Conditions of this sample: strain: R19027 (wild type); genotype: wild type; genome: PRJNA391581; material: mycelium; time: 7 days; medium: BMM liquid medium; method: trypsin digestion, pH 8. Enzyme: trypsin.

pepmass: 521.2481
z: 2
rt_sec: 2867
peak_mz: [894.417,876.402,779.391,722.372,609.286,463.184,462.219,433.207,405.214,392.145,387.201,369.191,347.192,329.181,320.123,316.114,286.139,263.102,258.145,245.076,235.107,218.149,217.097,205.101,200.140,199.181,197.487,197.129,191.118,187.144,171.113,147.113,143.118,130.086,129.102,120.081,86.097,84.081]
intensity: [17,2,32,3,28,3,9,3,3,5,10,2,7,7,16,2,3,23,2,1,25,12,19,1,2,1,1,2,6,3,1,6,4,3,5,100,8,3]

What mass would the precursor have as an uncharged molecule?
The m/z less the proton mass (1.00728), all multiplied by 2, is 1040.482 Da.

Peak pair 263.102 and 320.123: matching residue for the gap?
The spacing of 57.021 matches glycine (G), whose residue mass is 57.021.

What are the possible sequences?
FDGLFDEAK - 99%

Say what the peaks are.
{"84.081": "imm(K-NH3)", "86.097": "imm(L/I)", "120.081": "imm(F)", "129.102": "y1-H2O", "130.086": "y1-NH3", "143.118": "int GL-CO", "147.113": "y1", "171.113": "int GL", "200.140": "y2-H2O", "218.149": "y2", "235.107": "a2", "245.076": "int DE", "263.102": "b2", "286.139": "int DGL", "316.114": "int DEA", "320.123": "b3", "329.181": "y3-H2O", "347.192": "y3", "392.145": "int FDE", "405.214": "a4", "433.207": "b4", "462.219": "y4", "463.184": "int FDEA", "609.286": "y5", "722.372": "y6", "779.391": "y7", "876.402": "y8-H2O", "894.417": "y8"}

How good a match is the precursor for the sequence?
That is an error of +0.2 ppm, since the calculated m/z is 521.2480.